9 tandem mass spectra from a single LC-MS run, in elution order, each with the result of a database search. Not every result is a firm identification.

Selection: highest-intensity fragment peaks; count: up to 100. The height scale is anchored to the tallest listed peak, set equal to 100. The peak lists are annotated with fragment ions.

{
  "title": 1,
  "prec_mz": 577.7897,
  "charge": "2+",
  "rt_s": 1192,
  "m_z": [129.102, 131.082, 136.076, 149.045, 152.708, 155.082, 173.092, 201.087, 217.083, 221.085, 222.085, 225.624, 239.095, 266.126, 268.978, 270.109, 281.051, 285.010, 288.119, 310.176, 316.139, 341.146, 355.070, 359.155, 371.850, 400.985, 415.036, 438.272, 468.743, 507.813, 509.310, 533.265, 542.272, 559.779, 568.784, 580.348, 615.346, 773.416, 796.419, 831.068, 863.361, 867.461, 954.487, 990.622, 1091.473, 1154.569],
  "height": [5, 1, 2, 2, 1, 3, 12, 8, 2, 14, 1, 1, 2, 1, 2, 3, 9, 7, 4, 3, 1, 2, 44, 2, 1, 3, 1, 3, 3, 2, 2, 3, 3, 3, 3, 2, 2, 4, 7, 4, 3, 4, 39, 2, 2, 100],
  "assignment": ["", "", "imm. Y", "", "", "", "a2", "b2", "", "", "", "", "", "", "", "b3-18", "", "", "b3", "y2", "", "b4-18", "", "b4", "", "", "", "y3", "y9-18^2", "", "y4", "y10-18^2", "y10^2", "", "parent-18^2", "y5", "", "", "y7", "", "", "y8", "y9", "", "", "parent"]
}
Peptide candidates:
1. AESASEAAKKY (99%)
Modified residues: none; Mass error: +2.9 ppm

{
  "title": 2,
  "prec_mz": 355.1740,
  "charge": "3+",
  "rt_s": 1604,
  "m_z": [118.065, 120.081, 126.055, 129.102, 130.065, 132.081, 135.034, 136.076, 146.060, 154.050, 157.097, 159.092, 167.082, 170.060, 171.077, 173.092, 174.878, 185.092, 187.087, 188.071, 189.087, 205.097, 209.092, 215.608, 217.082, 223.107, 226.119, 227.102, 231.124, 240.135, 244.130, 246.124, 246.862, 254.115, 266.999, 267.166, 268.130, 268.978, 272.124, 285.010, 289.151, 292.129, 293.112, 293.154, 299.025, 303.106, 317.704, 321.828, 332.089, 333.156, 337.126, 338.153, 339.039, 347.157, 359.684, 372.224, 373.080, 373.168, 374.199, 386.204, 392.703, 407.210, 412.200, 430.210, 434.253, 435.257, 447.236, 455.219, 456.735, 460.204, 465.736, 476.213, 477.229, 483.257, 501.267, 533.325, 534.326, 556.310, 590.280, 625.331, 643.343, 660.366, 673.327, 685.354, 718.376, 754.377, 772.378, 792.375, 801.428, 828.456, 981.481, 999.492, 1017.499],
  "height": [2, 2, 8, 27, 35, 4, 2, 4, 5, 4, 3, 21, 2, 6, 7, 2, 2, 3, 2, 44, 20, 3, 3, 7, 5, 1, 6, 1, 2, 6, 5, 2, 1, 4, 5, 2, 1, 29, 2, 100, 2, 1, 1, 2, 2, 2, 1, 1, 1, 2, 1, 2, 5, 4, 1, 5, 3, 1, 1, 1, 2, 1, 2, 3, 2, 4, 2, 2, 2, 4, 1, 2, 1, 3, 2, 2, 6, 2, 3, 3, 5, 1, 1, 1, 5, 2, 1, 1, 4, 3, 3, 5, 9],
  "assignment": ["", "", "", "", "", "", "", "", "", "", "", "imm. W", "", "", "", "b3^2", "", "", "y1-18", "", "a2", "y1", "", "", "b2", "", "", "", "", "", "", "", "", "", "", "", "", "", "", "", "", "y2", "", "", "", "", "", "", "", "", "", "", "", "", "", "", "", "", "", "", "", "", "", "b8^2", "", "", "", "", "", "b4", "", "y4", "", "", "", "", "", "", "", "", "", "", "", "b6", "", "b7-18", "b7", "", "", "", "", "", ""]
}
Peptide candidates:
1. SEKDKPSSW (90%)
Modified residues: none; Mass error: +1.9 ppm

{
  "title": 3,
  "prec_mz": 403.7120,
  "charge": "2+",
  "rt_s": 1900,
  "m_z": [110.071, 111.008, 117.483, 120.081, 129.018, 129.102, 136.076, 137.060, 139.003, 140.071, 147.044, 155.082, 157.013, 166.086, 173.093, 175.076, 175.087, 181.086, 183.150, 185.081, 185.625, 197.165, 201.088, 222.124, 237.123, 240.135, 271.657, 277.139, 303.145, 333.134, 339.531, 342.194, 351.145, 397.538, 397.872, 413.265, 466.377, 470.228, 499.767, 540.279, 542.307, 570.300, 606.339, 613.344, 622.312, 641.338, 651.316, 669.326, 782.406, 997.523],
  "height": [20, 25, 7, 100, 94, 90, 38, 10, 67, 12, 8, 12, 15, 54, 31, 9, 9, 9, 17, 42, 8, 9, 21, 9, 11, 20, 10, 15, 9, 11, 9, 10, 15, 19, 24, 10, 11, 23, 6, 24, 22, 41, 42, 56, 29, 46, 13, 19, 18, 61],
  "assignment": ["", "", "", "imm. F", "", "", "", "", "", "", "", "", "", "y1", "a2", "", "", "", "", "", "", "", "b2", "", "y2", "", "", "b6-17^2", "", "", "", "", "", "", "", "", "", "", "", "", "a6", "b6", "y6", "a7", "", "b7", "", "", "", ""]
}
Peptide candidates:
1. AEARAAAF (90%)
Modified residues: none; Mass error: +1.5 ppm

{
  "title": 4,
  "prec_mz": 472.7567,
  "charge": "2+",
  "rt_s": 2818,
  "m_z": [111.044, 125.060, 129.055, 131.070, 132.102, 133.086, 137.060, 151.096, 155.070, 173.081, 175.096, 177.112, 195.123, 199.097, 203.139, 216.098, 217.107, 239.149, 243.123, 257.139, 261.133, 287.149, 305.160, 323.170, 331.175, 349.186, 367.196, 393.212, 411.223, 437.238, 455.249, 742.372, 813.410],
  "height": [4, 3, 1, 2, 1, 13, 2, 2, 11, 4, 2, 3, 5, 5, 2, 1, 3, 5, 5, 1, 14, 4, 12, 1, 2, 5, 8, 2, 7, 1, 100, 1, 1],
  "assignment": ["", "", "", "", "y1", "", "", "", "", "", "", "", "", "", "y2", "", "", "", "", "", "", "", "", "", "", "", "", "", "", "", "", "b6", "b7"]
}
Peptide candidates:
1. IEEKNQAL (40%)

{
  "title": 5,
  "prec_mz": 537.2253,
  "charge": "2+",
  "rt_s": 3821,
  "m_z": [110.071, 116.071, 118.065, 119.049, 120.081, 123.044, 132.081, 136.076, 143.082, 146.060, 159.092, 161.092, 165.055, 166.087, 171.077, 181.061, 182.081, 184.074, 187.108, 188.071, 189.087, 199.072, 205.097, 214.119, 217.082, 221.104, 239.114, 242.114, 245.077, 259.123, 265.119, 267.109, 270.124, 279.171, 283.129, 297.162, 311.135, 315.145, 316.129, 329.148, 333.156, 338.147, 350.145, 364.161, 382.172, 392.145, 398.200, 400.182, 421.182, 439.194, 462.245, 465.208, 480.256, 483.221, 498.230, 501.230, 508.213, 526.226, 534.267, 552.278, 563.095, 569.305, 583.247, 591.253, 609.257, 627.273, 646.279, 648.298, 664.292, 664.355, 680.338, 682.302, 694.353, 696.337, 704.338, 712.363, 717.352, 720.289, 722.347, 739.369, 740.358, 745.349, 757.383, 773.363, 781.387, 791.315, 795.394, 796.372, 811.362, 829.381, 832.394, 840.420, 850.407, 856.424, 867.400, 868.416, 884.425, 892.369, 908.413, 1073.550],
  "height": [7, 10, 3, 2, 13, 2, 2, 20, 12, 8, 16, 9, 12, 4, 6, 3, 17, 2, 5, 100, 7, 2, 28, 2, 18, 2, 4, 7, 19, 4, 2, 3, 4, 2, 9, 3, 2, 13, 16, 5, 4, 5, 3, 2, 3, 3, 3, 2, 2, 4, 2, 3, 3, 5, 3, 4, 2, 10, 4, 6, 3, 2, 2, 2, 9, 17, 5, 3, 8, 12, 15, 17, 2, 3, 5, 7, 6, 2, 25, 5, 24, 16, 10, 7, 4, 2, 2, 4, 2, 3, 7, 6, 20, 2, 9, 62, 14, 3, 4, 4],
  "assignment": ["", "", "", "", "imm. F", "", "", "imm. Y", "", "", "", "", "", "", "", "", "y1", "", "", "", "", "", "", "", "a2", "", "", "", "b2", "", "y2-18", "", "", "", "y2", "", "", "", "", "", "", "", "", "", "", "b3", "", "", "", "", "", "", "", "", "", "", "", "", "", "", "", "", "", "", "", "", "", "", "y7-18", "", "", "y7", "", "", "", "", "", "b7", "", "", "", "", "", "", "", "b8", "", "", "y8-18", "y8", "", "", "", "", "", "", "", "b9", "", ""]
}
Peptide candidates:
1. DEFPGSSATY (99%)
Modified residues: none; Mass error: +1.0 ppm

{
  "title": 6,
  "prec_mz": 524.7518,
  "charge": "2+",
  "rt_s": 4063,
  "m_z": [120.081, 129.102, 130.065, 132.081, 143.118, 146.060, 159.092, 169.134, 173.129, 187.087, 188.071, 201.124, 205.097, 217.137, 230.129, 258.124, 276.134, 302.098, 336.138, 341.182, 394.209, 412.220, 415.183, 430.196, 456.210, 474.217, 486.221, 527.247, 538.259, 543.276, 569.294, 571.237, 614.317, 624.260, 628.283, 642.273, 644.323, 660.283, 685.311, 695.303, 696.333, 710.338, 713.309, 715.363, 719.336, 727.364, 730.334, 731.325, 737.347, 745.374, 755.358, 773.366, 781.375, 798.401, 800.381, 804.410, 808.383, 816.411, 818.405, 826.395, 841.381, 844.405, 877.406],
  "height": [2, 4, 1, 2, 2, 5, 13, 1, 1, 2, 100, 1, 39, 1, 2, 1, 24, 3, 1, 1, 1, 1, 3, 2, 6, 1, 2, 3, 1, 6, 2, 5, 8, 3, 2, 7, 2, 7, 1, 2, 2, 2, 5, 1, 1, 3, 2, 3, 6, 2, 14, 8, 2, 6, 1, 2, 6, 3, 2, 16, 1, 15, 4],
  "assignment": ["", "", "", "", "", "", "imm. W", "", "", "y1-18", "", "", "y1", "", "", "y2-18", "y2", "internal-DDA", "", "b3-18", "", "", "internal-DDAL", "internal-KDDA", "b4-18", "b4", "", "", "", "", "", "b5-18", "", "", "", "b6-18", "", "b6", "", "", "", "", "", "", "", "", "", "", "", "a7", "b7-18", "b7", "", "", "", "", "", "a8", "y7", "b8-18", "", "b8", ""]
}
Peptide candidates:
1. ETKDDALAW (99%)
Modified residues: none; Mass error: +1.7 ppm

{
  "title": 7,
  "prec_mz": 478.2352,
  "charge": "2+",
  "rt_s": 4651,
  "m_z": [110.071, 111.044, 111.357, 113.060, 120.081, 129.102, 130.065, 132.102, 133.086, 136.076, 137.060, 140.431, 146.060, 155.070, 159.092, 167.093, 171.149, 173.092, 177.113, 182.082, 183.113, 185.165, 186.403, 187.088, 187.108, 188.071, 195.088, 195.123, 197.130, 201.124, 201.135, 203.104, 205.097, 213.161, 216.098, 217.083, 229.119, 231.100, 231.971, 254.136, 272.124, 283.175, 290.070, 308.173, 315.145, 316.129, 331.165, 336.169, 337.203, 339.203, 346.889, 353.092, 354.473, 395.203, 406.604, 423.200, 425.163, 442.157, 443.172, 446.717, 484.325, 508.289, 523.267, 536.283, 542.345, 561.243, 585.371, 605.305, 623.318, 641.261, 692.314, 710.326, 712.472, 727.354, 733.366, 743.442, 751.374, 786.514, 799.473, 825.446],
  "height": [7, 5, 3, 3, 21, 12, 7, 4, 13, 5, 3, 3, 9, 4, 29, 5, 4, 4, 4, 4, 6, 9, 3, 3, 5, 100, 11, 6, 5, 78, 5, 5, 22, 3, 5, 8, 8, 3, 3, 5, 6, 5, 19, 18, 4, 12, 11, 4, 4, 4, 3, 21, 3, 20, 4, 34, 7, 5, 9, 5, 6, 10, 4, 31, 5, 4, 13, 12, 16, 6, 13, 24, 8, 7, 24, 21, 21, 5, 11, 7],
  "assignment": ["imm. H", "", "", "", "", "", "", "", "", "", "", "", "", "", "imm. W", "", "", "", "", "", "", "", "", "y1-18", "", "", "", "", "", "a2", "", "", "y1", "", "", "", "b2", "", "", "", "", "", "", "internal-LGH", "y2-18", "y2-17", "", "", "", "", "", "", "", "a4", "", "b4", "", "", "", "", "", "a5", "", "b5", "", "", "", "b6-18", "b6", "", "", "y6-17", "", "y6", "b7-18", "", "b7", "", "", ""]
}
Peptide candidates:
1. DLGHISQW (99%)
Modified residues: none; Mass error: -0.1 ppm

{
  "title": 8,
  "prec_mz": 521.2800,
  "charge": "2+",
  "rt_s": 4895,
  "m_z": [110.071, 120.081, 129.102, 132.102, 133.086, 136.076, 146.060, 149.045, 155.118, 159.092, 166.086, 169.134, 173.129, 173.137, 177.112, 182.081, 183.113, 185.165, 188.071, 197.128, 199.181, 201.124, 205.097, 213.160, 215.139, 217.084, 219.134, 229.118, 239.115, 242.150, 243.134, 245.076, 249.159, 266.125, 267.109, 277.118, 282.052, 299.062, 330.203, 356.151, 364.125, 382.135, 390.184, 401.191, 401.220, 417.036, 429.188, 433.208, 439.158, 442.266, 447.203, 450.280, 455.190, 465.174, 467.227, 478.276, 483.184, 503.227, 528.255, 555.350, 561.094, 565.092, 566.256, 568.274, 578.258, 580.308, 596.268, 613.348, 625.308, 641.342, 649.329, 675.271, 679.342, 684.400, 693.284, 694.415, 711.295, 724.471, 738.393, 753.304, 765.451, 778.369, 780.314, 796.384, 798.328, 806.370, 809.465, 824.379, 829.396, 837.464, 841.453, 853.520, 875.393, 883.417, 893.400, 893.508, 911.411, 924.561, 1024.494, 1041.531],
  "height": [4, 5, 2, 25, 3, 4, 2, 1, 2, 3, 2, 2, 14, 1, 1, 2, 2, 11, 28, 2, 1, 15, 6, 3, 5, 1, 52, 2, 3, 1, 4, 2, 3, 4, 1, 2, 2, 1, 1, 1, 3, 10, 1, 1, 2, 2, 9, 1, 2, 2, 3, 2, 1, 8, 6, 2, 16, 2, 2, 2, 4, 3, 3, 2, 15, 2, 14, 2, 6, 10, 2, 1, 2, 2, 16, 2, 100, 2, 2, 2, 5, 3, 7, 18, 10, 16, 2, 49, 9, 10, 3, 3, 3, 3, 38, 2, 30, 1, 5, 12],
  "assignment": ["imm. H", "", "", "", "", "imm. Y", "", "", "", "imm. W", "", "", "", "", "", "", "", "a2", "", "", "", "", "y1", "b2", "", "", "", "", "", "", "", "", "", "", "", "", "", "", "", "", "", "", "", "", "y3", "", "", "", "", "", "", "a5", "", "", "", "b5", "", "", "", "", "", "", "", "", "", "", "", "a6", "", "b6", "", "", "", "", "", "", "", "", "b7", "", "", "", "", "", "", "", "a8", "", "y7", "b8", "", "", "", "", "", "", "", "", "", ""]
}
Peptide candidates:
1. LVAGHYPVW (90%)
Modified residues: none; Mass error: +1.1 ppm

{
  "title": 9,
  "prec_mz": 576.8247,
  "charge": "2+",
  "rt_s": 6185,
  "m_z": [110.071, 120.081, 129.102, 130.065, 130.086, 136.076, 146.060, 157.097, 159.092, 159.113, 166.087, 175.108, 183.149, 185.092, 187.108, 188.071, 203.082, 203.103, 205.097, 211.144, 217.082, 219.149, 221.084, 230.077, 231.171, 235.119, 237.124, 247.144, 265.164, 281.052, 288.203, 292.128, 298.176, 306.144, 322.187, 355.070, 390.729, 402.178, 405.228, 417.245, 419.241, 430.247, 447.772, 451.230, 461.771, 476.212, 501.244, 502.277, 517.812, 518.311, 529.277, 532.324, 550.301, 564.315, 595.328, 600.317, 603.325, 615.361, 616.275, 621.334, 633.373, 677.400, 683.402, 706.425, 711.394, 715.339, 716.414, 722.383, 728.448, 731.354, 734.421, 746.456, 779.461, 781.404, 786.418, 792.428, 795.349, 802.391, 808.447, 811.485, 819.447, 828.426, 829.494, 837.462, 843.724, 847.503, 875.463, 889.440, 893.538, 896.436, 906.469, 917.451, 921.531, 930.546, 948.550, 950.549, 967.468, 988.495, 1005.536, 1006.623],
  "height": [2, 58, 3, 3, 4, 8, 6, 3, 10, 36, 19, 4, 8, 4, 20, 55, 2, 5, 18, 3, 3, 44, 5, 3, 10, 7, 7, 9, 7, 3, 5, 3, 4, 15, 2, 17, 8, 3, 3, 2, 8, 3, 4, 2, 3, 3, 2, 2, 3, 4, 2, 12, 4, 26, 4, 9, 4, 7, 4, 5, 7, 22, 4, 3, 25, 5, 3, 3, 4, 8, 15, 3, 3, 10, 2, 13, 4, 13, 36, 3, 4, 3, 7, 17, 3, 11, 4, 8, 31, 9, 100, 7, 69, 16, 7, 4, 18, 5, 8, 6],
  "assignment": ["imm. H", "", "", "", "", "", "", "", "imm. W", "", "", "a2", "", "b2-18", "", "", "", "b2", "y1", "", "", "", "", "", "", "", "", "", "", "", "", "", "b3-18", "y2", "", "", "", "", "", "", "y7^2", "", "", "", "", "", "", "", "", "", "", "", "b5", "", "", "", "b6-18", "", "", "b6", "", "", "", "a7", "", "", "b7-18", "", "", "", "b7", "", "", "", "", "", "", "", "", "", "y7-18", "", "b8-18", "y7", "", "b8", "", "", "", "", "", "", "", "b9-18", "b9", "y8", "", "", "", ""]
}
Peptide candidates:
1. TTIPHALLTW (99%)
Modified residues: none; Mass error: +0.8 ppm
Likely co-fragmented peptide: SVADWKVMAF (2+, m/z 577.29): 166.087 (y1) | 187.108 (b2) | 237.124 (y2) | 595.328 (y5) | 781.404 (y6) | 786.418 (b7) | 896.436 (y7) | 917.451 (b8) | 967.468 (y8) | 988.495 (b9)

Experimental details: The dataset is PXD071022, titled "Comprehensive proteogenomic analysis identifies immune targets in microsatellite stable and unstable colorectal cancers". Sample species: Homo sapiens. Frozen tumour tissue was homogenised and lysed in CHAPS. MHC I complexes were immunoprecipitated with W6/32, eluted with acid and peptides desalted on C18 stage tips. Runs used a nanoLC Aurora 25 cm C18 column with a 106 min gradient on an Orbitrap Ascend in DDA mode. Protease: none. Acquisition was done on Orbitrap Ascend.